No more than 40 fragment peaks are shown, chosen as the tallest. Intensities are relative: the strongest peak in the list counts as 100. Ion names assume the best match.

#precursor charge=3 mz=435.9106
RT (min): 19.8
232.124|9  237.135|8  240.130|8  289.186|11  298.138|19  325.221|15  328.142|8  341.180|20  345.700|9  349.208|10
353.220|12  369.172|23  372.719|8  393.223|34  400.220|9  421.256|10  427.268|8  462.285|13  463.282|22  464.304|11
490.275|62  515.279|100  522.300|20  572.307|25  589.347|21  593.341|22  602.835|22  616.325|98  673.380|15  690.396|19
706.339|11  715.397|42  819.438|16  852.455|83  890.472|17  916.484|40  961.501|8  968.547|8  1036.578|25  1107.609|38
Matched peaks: y3 = 289.19; y5 = 515.28; y6 = 616.33; y7 = 715.40; y8 = 852.46; y10 = 1036.58; y11 = 1107.61; y12²⁺ = 602.84; b4 = 341.18; b7 = 690.40; b7²⁺ = 345.70; y4-H2O = 400.22; int HV = 237.14; int PEA = 298.14; int PEAA = 369.17; int AAIH = 393.22; int AIHV = 421.26; int PAAIH = 490.28; int PAAIHV = 589.35
Candidates:
  TPAAIHVTPEAAK (99%)
Precursor mass error: +0.9 ppm
Explained intensity: 68%
Bonds covered: 9 of 12
From protein: Phosphogluconate dehydratase (edd, A0A0H3CB86)
Residues: 521-533
Taxon: Caulobacter vibrioides
Order not shown by the fragments: P9-E10, A11-K13

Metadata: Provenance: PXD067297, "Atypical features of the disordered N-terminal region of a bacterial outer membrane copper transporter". Sample from Caulobacter vibrioides NA1000. Sample details: strain: NA1000; medium: PYE. Protease: trypsin. Recorded on timsTOF Pro.